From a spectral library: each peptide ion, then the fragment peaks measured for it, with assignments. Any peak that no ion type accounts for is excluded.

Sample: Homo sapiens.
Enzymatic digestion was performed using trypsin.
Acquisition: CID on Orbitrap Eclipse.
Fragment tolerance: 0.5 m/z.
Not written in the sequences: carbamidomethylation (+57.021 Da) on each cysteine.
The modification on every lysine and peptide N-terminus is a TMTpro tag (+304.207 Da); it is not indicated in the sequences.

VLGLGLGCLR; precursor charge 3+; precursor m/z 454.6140
309.8; 10.4 (y5++)
338.3; 21.5 (y6++)
372.8; 31.3 (b5++)
394.9; 17.3 (y7++)
423.3; 5.2 (y8++)
429.3; 95.9 (b6++)
505.3; 100.0 (y4+)
506.3; 17.5 (y4+ M+1)
574.4; 18.4 (b3+)
594.4; 5.4 (b9++)
618.3; 10.7 (y5+)
675.4; 19.4 (y6+)
676.4; 3.9 (y6+ M+1)
687.5; 17.1 (b4+)
688.5; 4.5 (b4+ M+1)
744.5; 51.0 (b5+)
745.5; 10.6 (b5+ M+1)
788.4; 11.6 (y7+)
Posterior probability: 0.99

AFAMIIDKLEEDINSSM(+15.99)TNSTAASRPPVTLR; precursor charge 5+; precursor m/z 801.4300
419.9; 16.9 (y7++ or b5++)
636.3; 15.3 (y18+++)
685.5; 11.7 (y13++)
725.5; 19.1 (b4+)
726.5; 10.0 (b4+ M+1)
736.1; 27.9 (y14++)
749.8; 36.4 (b8++)
806.4; 8.0 (b9++)
838.5; 14.5 (y7+ or b5+)
853.3; 29.8 (y16++)
870.9; 12.2 (b10++)
896.7; 43.0 (y17++)
935.8; 21.5 (b11++)
953.7; 100.0 (y18++)
1010.3; 7.9 (y19++)
1067.9; 16.9 (y20++ or y10+)
1106.8; 13.1 (b14++)
1132.3; 17.3 (y21++)
1196.8; 8.3 (y22++)
Posterior probability: 0.98

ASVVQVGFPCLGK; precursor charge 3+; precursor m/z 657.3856
439.9; 100.0 (y5++)
444.9; 14.7 (b6++)
451.3; 11.6 (y1+)
473.5; 69.4 (b7++)
508.3; 44.1 (y2+)
509.3; 8.2 (y2+ M+1)
513.3; 9.1 (y6++)
541.9; 17.8 (y7++)
547.0; 61.7 (b8++)
562.4; 3.8 (b3+)
591.5; 10.6 (y8++)
595.4; 5.8 (b9++)
621.4; 10.0 (y3+)
622.4; 3.6 (y3+ M+1)
675.3; 5.3 (b10++)
732.1; 30.3 (b11++)
760.7; 9.9 (b12++)
789.5; 8.7 (b5+)
790.7; 5.0 (b5+ M+1)
878.5; 60.3 (y5+)
879.5; 23.0 (y5+ M+1)
888.6; 11.7 (b6+)
889.5; 4.5 (b6+ M+1)
945.6; 10.8 (b7+)
946.6; 4.5 (b7+ M+1)
1082.6; 4.7 (y7+)
1092.7; 52.3 (b8+)
1093.6; 27.1 (b8+ M+1)
Posterior probability: 0.99